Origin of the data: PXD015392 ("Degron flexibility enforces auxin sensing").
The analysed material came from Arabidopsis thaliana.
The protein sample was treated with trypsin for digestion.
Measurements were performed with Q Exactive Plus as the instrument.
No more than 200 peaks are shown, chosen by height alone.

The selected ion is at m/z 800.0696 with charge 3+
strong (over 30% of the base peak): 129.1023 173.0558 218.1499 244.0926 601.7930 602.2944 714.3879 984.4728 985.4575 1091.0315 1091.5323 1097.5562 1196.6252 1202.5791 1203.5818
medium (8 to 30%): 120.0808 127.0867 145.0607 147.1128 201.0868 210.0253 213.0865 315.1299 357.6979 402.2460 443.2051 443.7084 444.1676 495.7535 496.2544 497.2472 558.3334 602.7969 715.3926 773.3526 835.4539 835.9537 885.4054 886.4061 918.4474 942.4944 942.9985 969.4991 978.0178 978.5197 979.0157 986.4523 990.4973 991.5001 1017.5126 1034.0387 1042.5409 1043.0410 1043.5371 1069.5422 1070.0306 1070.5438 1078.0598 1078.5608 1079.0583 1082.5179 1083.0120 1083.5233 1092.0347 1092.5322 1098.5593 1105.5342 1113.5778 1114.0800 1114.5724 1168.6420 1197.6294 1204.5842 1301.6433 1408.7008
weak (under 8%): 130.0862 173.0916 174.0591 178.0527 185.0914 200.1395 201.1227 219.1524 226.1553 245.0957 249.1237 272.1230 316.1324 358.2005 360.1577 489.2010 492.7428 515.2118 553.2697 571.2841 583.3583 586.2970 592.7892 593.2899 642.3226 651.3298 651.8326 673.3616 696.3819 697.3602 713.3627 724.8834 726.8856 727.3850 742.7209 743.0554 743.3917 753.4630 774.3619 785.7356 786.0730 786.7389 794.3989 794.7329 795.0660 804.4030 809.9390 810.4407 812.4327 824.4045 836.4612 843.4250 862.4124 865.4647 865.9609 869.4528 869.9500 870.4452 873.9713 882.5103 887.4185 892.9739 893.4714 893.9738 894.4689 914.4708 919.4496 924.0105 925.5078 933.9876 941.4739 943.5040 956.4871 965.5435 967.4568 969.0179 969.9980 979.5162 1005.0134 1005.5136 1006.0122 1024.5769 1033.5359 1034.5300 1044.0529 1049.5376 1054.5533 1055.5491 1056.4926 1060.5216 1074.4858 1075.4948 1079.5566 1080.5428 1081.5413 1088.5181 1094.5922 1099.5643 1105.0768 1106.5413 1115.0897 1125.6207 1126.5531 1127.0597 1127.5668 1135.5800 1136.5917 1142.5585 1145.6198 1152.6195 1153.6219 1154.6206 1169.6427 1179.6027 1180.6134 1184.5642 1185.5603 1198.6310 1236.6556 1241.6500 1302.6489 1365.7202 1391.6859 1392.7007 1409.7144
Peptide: (carb)-EAAEAVDRVIVPDFEPRQDAK
Confidence: 0.90
Modifications: carbamylation on the N-terminus
Molecular formula: C103H164N30O36
Matched intensity: 78%
Measured neutral mass: 2397.187 Da
Order taken from the database: P16-D19
Peaks accounted for: immonium F = 120.0808, y1-H2O = 129.1023, y1-NH3 = 130.0862, a1 = 145.0607, y1 = 147.1128, b1 = 173.0558, int. AE-CO = 173.0916, b1+i = 174.0591, int. PD-CO = 185.0914, y2-H2O = 200.1395, int. AE = 201.0868, y2-NH3 = 201.1227, int. PD = 213.0865, y2 = 218.1499, y2+i = 219.1524, b2 = 244.0926, b2+i = 245.0957, int. AAE = 272.1230, b3 = 315.1299, b3+i = 316.1324, y6^2 = 357.6979, y6^2+i = 358.2005, int. PDF = 360.1577, b8^2 = 443.2051, b8^2+i = 443.7084, b4 = 444.1676, int. PDFE = 489.2010, b9^2 = 492.7428, y8^2 = 495.7535, y8^2+i = 496.2544, int. PRQD = 497.2472, b5 = 515.2118, y9^2 = 553.2697, y10-H2O^2 = 592.7892, y10-H2O^2+i = 593.2899, y10^2 = 601.7930, y10^2+i = 602.2944, y10^2+2i = 602.7969, y11-H2O^2 = 642.3226, y11^2 = 651.3298, y11^2+i = 651.8326, y6-H2O = 696.3819, y6-NH3 = 697.3602, y6 = 714.3879, y6+i = 715.3926, y20^3 = 742.7209, y20^3+i = 743.0554, y20^3+2i = 743.3917, precursor-NH3^3 = 794.3989, precursor-NH3^3+i = 794.7329, precursor-NH3^3+2i = 795.0660, y14^2 = 835.4539, y14^2+i = 835.9537, y14^2+2i = 836.4612, y7 = 843.4250, b8 = 885.4054, b8+i = 886.4061, y15^2 = 892.9739, y15^2+i = 893.4714, y15^2+2i = 893.9738, y15^2+3i = 894.4689, y16-NH3^2 = 933.9876, y16^2 = 942.4944, y16^2+i = 942.9985, y16^2+2i = 943.5040, y17-H2O^2 = 969.0179, y17^2 = 978.0178, y17^2+i = 978.5197, y17^2+2i = 979.0157, y17^2+3i = 979.5162, b9 = 984.4728, y8 = 990.4973, y8+i = 991.5001, y18^2 = 1042.5409, y18^2+i = 1043.0410, y18^2+2i = 1043.5371, y19-NH3^2 = 1069.5422, y19^2 = 1078.0598, y19^2+i = 1078.5608, y19^2+2i = 1079.0583, y19^2+3i = 1079.5566, b19-NH3^2 = 1082.5179, b19-NH3^2+i = 1083.0120, b19^2 = 1091.0315, b19^2+i = 1091.5323, b19^2+2i = 1092.0347, b19^2+3i = 1092.5322, b10 = 1097.5562, b10+i = 1098.5593, b10+2i = 1099.5643, y9 = 1105.5342, y9+i = 1106.5413, y20^2 = 1113.5778, y20^2+i = 1114.0800, y20^2+2i = 1114.5724, b20^2 = 1126.5531, b20^2+i = 1127.0597, b20^2+2i = 1127.5668, b11-NH3 = 1179.6027, b11-NH3+i = 1180.6134, y10-H2O = 1184.5642, y10-NH3 = 1185.5603, b11 = 1196.6252, b11+i = 1197.6294, b11+2i = 1198.6310, y10 = 1202.5791, y10+i = 1203.5818, y10+2i = 1204.5842, y11 = 1301.6433, y11+i = 1302.6489, b13-NH3 = 1391.6859, b13-NH3+i = 1392.7007, b13 = 1408.7008, b13+i = 1409.7144